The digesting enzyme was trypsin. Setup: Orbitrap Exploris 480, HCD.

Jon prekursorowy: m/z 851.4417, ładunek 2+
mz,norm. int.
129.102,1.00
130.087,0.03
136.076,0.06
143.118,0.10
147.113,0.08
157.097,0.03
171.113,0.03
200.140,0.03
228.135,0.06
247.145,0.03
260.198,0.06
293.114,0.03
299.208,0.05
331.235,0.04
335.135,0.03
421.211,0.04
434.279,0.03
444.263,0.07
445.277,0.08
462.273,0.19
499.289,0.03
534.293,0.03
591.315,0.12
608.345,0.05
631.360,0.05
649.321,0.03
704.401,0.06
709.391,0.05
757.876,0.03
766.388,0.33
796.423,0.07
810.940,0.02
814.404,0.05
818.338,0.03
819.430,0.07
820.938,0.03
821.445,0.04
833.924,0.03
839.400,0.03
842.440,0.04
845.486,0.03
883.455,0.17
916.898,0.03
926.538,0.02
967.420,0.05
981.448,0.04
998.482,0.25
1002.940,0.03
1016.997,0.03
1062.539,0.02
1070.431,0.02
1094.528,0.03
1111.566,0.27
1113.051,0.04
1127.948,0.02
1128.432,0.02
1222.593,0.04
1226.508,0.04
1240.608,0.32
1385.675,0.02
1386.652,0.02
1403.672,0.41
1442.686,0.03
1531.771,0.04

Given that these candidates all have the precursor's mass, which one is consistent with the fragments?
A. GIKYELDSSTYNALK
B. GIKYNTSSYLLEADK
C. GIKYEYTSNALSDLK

Select A (GIKYELDSSTYNALK).

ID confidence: 0.99
Assignments: 129.10 y1-H2O+, 130.09 y1-NH3+, 136.08 immonium Y, 143.12 a2+, 147.11 y1+, 171.11 b2+, 260.20 y2+, 293.11 YE internal, 299.21 b3+, 331.24 y3+, 421.21 KYE internal, 434.28 a4+, 444.26 b4-H2O+, 445.28 y4+, 462.27 b4+, 534.29 IKYE internal, 591.32 b5+, 608.35 y5+, 704.40 b6+, 709.39 y6+, 757.88 y13-NH3++, 766.39 y13++, 796.42 y7+, 819.43 b7+, 842.44 precursor-H2O++, 883.46 y8+, 981.45 y9-NH3+, 998.48 y9+, 1111.57 y10+, 1222.59 y11-H2O+, 1240.61 y11+, 1386.65 y12-NH3+, 1403.67 y12+, 1442.69 b13+, 1531.77 y13+